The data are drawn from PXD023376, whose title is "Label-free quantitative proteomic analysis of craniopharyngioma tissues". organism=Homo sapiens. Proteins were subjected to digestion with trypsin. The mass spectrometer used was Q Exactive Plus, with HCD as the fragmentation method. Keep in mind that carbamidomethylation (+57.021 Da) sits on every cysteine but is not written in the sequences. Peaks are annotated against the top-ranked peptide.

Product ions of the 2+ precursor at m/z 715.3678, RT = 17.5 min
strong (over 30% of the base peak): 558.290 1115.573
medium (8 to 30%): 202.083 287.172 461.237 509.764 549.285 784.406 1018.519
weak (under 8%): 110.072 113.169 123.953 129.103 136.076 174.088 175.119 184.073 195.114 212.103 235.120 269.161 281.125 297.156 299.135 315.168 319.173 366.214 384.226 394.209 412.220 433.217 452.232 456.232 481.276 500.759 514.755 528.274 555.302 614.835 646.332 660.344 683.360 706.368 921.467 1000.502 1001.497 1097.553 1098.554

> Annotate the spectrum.
110.072 (H immonium); 174.088 (a3); 175.119 (y1); 184.073 (b3-18); 195.114 (PP internal); 202.083 (b3); 235.120 (PH internal); 287.172 (a4); 297.156 (b4-18); 315.168 (b4); 319.173 (y3); 384.226 (a5); 394.209 (b5-18); 412.220 (b5); 433.217 (PPHT internal); 452.232 (y8-18(2+)); 456.232 (y4); 461.237 (y8(2+)); 500.759 (y9-18(2+)); 509.764 (y9(2+)); 549.285 (y10-18(2+)); 555.302 (y5); 558.290 (y10(2+)); 614.835 (y11(2+)); 646.332 (b7); 660.344 (PPHTQV internal); 683.360 (y6); 706.368 (precursor-18(2+)); 784.406 (y7); 921.467 (y8); 1000.502 (y9-18); 1001.497 (y9-17); 1018.519 (y9); 1097.553 (y10-18); 1098.554 (y10-17); 1115.573 (y10)

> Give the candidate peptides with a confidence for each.
GGSLPPHTQVHGSR
Estimated probability: 0.99

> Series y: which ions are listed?
y1, y3, y4, y5, y6, y7, y8, y9, y10 and y11.

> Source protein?
Basement membrane-specific heparan sulfate proteoglycan core protein (HSPG2, P98160), residues 2088 to 2101.

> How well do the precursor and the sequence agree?
Error -0.8 ppm vs. calculated m/z 715.3684.